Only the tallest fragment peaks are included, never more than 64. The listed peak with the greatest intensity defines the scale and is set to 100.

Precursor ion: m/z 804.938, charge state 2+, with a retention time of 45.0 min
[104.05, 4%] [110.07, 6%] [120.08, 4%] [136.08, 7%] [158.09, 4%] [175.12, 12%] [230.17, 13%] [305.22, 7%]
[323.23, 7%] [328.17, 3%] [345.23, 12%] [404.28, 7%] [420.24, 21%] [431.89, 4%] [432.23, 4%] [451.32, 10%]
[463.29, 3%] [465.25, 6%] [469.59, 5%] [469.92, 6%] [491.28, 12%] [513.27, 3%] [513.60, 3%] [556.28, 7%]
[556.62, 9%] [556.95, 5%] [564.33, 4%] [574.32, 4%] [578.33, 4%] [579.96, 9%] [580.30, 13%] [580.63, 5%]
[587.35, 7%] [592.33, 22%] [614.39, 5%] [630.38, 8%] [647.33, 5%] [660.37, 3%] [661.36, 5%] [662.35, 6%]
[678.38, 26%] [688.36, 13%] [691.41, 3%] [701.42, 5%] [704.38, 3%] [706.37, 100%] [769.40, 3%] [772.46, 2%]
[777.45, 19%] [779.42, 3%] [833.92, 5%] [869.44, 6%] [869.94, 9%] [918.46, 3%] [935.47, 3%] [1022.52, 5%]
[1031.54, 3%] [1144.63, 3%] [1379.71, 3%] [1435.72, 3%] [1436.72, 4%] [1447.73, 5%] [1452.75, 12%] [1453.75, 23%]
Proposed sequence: [TMTpro]-C[Carbamidomethyl]ILDSELEGIR
Confidence in the match: probable
Other possibilities: none
Molecular formula: C62[13C]7H118N16[15N]2O23S
Share of listed intensity explained: 12%
Cleavages seen: 6 of 10
Source protein: 2-amino-3-ketobutyrate coenzyme A ligase, mitochondrial (Gcat, O88986)
Location: 26-36
Order taken from the database: D4-E6, L7-E8, G9-I10
Matched peaks: 175.12 -> y1, 345.23 -> y3, 305.22 -> whole tag, 587.35 -> y5, 465.25 -> b1, 1022.52 -> b6, 578.33 -> b2, 158.09 -> y1-NH3, 691.41 -> b3, 918.46 -> y8, 1144.63 -> y10, 1031.54 -> y9

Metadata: The analysed material came from Mus musculus. Enzyme: trypsin. The peptides were measured on Orbitrap Fusion Lumos.